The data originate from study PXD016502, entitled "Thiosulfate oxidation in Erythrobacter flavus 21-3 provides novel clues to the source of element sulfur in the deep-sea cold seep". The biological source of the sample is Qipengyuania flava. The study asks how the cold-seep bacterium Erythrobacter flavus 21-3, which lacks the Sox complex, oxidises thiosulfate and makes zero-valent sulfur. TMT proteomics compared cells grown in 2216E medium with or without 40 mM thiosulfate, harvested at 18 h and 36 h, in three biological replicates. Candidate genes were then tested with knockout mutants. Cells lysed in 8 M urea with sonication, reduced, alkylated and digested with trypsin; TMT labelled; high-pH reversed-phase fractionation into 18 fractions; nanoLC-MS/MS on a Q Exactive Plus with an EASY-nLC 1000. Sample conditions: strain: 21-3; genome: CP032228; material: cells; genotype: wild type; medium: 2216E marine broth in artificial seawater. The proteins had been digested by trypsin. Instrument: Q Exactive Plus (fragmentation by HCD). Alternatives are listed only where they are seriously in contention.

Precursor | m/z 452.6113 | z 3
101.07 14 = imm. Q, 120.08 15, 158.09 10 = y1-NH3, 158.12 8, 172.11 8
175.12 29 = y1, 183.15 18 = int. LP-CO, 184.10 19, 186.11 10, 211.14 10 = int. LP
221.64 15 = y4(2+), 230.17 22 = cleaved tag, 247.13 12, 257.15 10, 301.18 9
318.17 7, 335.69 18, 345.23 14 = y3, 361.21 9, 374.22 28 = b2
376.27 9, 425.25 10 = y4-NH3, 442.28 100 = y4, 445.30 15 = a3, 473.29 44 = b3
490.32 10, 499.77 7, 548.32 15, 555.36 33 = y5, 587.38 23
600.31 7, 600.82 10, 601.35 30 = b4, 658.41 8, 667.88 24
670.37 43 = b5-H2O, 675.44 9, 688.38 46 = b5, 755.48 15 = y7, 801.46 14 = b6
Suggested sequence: (tmt)-GSVQSLLPLGR, probability 99%
Bonds covered: 8 of 10; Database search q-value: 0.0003; Stretches of unproven order: G1-S2, L9-G10